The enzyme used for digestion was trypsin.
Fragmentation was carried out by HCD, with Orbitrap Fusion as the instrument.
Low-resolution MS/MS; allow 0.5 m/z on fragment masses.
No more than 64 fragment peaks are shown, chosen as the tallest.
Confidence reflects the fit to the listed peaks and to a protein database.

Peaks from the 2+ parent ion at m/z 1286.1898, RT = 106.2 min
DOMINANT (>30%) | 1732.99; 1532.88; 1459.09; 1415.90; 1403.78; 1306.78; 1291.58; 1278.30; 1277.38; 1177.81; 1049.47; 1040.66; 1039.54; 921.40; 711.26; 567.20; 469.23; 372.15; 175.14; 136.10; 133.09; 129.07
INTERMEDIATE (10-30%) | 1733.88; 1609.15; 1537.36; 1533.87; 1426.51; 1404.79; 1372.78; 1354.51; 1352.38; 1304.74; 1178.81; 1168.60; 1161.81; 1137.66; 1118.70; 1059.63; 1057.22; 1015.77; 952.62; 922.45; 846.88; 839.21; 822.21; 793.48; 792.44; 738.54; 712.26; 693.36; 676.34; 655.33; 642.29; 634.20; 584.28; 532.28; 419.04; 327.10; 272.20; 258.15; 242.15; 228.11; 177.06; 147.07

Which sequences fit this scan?
(pyro)-QALRQLVEQQILESIQGSGTYVK
Confidence in the match: 99%
Competing matches: none

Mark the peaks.
147.07 (y1) | 567.20 (y5) | 711.26 (y7) | 839.21 (y8) | 952.62 (y9) | 1039.54 (y10) | 1168.60 (y11) | 693.36 (b6) | 792.44 (b7) | 921.40 (b8) | 1049.47 (b9) | 1177.81 (b10) | 1403.78 (b12) | 1532.88 (b13) | 1732.99 (b15) | 129.07 (y1-H2O) | 228.11 (y2-H2O) | 676.34 (b6-NH3) | 1277.38 (precursor-H2O^2) | 136.10 (immonium Y) | 712.26 (y7 M+1) | 922.45 (b8 M+1) | 1040.66 (y10 M+1) | 1178.81 (b10 M+1) | 1404.79 (b12 M+1) | 1533.87 (b13 M+1) | 1733.88 (b15 M+1)

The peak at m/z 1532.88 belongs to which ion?
m/z 1532.88: b13, the first 13 residues (QALRQLVEQQILE), charge 1+.